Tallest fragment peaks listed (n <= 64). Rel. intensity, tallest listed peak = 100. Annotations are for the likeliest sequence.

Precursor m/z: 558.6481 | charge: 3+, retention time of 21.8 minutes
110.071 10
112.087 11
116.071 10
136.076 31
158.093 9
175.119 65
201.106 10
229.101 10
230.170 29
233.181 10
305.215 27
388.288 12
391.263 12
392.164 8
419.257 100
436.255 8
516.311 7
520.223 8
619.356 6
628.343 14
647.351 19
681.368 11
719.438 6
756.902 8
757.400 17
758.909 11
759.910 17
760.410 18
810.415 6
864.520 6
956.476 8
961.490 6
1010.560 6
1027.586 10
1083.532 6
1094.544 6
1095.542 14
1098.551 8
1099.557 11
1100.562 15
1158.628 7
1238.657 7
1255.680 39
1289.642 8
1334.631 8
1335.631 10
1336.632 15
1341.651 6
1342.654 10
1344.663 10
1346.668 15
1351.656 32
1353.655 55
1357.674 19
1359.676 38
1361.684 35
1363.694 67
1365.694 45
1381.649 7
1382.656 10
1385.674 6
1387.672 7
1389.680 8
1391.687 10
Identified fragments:
419.26: b1
175.12: y1
1255.68: y7
136.08: immonium Y
305.22: whole tag
647.35: b3
628.34: y7++
391.26: a1
112.09: immonium R-NH3
1027.59: y5
158.09: y1-NH3
392.16: int PMY
520.22: int PMYQ
1158.63: y6
516.31: b2
1238.66: y7-NH3
619.36: a3
810.42: b4
1010.56: y5-NH3
864.52: y4
719.44: y3-NH3
Ranking:
1. [+304.2071]-NPMYQK[+304.2071]ER (confident)
Formula: C61[13C]14H122N16[15N]4O20S | Mass error: +0.5 ppm | Matched intensity: 37% | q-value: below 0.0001 | Protein match: Splicing factor, proline- and glutamine-rich (SFPQ, P23246) | Species: Homo sapiens | Neutral mass: 1672.922 Da

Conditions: Taxonomy: Homo sapiens. Sample conditions: strain: LNCaP; material: nuclear lysate. Proteolysis: trypsin. Acquisition details: instrument Orbitrap Exploris 480, fragmentation HCD.